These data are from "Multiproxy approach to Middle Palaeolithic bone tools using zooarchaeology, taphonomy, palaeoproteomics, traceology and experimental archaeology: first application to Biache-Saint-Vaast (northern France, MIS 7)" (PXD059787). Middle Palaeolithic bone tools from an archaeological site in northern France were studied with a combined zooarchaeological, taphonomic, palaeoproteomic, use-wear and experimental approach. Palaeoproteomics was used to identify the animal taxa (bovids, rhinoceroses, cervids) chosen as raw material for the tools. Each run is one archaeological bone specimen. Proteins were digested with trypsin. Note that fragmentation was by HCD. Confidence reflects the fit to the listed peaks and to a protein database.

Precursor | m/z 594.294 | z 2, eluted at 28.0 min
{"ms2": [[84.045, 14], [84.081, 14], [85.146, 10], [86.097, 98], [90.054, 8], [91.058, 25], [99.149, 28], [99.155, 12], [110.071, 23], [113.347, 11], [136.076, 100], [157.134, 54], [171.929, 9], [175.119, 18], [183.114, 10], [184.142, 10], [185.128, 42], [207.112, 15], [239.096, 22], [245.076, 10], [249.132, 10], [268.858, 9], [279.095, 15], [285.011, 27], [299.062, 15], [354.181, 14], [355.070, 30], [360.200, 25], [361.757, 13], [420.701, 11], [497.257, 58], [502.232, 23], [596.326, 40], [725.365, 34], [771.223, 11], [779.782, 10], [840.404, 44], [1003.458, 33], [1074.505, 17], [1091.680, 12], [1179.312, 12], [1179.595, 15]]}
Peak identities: 136.076 immonium Y; 86.097 immonium L/I; 497.257 y4; 157.134 a2; 185.128 b2; 596.326 y5; 725.365 y6; 1003.458 y8; 360.200 y3; 110.071 immonium H; 502.232 y8^2; 175.119 y1; 1074.505 y9; 279.095 internal YD; 84.045 immonium E-18; 354.181 y6-18^2; 420.701 y7^2; 245.076 internal DE
Plausible peptides: {"LAYDEVHNAR": "99%"}
Neutral mass: 1186.573 Da